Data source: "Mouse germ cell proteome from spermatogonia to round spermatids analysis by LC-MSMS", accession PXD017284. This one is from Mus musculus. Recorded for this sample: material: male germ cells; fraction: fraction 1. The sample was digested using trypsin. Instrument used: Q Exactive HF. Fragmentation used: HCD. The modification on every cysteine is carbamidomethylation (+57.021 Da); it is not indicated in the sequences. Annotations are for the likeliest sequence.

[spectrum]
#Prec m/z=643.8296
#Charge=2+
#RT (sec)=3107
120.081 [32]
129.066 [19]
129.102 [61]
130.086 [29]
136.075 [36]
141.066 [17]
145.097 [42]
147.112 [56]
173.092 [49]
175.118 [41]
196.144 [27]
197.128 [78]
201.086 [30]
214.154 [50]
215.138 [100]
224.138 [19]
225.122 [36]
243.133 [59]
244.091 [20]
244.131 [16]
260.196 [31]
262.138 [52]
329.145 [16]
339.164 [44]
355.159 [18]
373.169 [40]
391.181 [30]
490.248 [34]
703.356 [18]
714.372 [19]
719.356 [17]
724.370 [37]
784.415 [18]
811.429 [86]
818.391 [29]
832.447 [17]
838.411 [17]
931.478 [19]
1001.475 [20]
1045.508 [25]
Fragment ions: {"y1-H2O": 129.102, "y1-NH3": 130.086, "y1": 147.112, "a2": 214.154, "b2-H2O": 224.138, "b2-NH3": 225.122, "y2-H2O": 244.131, "y2": 262.138, "internal DNV": 329.145, "b3-NH3": 339.164, "y3-H2O": 373.169, "y3": 391.181, "y4": 490.248, "y6": 703.356, "y7": 818.391, "y8": 931.478, "y9": 1045.508}
Likeliest peptide: QLNLDNVVEDK
Probability correct: 99%
Modifications: none; Elemental formula: C54H91N15O21; Calculated mass: 1285.6514 Da; Matched intensity: 41%; Backbone bonds with an ion: 8 of 10; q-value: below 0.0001; Observed mass: 1285.645 Da